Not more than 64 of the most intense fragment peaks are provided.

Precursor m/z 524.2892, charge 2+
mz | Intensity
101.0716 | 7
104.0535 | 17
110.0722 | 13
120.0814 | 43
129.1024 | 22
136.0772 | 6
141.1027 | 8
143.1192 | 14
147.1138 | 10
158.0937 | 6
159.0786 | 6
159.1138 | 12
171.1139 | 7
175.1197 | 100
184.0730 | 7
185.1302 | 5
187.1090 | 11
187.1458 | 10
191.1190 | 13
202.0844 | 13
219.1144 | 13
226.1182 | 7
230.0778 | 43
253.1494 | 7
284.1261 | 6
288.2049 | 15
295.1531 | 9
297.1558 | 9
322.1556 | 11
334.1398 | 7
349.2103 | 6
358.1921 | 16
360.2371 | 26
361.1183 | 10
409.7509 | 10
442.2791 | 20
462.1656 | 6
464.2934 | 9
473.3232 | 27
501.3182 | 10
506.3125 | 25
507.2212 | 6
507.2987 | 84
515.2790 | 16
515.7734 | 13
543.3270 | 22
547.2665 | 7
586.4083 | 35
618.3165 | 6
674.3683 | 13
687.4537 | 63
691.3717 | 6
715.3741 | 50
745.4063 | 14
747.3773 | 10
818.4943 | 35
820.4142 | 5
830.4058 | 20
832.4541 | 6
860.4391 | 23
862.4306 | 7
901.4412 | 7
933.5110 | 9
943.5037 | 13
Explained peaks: 175.12 [y1], 360.24 [y3], 473.32 [y4], 586.41 [y5], 687.45 [y6], 818.49 [y7], 409.75 [y7^2+], 230.08 [b2], 361.12 [b3], 462.17 [b4], 158.09 [y1-17], 202.08 [a2], 515.28 [p-18^2+], 515.77 [p-17^2+], 104.05 [imm M]
Assignment: NDMTLLGKR (very high, 99%)
Modifications: none
Molecular formula: C43H78N14O14S
Calculated monoisotopic mass: 1046.5543 Da
Precursor error: +9.1 ppm
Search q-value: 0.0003

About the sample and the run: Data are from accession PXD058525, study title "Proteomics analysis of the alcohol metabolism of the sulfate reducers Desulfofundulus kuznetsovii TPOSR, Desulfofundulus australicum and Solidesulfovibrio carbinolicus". Cleaved with trypsin. Recorded with HCD fragmentation (instrument: Orbitrap Exploris 480).